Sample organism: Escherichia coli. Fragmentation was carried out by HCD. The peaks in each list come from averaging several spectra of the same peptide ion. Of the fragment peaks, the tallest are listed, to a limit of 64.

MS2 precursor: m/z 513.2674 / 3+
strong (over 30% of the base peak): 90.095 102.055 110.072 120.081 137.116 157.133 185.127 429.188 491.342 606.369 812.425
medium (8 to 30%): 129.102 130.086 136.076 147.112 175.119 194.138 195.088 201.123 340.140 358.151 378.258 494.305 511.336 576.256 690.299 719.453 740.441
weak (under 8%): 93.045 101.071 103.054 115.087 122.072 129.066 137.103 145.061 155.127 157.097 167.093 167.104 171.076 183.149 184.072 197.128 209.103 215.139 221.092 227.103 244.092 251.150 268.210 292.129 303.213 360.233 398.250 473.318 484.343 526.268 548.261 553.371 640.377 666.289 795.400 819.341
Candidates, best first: {"HGYAFNELDLGK[Label:13C(6)15N(2)]R[Label:13C(6)15N(4)]": "99%"}
Matched intensity: 58%
Taxon: Escherichia coli
Order not fixed by the main ion series: H1-G2, G11-K12
Fragment matches: 110.072 (imm. H), 120.081 (imm. F), 185.127 (y1), 491.342 (y4), 606.369 (y5), 429.188 (b4), 102.055 (imm. E), 195.088 (b2), 358.151 (b3), 378.258 (y3), 136.076 (imm. Y), 340.140 (b3-18), 194.138 (internal GK[Label:13C(6)15N(2)]), 576.256 (b5), 719.453 (y6), 690.299 (b6), 167.093 (a2), 360.233 (y6(2+)), 548.261 (a5), 221.092 (internal GY), 244.092 (internal NE), 292.129 (internal GYA), 819.341 (b7)